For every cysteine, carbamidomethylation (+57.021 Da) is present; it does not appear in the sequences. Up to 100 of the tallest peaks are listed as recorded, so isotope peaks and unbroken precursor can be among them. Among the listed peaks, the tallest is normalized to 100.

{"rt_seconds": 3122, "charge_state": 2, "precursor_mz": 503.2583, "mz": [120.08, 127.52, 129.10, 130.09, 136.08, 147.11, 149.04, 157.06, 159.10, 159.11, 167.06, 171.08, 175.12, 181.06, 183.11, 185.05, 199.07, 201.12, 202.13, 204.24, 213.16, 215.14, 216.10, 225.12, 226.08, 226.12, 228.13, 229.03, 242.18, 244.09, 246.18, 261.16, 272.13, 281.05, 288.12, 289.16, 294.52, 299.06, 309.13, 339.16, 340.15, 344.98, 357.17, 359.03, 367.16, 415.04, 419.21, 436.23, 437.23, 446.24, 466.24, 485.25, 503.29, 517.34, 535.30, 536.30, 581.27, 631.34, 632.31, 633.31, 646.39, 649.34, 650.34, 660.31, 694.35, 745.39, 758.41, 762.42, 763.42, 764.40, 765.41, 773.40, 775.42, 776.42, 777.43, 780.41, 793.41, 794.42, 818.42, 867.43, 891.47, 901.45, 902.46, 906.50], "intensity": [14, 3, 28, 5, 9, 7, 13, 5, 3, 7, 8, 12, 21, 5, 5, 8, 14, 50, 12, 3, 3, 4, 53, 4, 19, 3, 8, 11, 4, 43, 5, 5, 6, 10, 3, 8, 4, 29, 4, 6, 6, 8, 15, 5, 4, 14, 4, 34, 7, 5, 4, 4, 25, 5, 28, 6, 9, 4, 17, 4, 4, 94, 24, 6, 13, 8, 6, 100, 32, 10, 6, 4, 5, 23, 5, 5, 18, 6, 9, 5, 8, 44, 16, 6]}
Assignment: NELNVFNR (almost certain)
Mods: none
Matched intensity: 50%
From protein: Kinesin-like protein KIF21A (KIF21A, Q7Z4S6)
Residues: 1282-1289
Order not fixed by the main ion series: none
Matched peaks: 175.12 = y1 | 289.16 = y2 | 436.23 = y3 | 535.30 = y4 | 649.34 = y5 | 762.42 = y6 | 891.47 = y7 | 446.24 = y7 2+ | 244.09 = b2 | 357.17 = b3 | 272.13 = y2-NH3 | 419.21 = y3-NH3 | 632.31 = y5-NH3 | 745.39 = y6-NH3 | 226.08 = b2-H2O | 339.16 = b3-H2O | 340.15 = b3-NH3 | 216.10 = a2 | 228.13 = internal LN | 120.08 = imm F | 437.23 = y3 iso1 | 536.30 = y4 iso1 | 633.31 = y5-NH3 iso1 | 650.34 = y5 iso1 | 763.42 = y6 iso1

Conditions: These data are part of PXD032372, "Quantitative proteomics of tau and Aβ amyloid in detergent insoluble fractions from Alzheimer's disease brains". The sample was taken from Homo sapiens. Experimental condition: material: frontal cortex; clinical group: Alzheimer's disease. Digestion enzyme: trypsin. Data were collected with HCD fragmentation on Orbitrap Eclipse.